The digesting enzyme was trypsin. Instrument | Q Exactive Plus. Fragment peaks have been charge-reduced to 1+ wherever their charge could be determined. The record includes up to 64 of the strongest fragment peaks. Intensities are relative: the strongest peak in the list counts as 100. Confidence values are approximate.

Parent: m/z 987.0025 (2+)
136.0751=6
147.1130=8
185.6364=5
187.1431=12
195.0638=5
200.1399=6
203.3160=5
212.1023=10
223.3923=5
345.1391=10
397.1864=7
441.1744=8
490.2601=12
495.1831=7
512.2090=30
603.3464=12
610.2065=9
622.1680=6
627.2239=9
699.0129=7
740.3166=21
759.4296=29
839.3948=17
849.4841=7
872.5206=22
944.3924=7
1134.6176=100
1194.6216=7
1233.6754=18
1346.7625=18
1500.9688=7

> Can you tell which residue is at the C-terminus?
Residue: lysine (K).

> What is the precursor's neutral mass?
It is 1971.990 Da, since (m/z − 1.00728) × 2 gives that value.

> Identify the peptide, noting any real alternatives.
  DPNNADLVFN[+0.9840]LGVLSANAK (0.98)

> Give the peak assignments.
y1 147.1130, y5 490.2601, y6 603.3464, y8 759.4296, y9 872.5206, y11 1134.6176, y12 1233.6754, y13 1346.7625, b4 441.1744, b5 512.2090, b7 740.3166, b8 839.3948, y2-H2O 200.1399, b5-NH3 495.1831, b6-NH3 610.2065, internal PN 212.1023

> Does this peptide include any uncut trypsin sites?
No.

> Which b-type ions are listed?
b4, b5, b7 and b8.

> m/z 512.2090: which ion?
The peak at m/z 512.2090 belongs to b5, i.e. the first 5 residues (DPNNA), charge 1+.

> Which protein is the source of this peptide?
Tetratricopeptide TPR_2 repeat protein (Fjoh_2585, A5FGQ1), residues 295 to 313.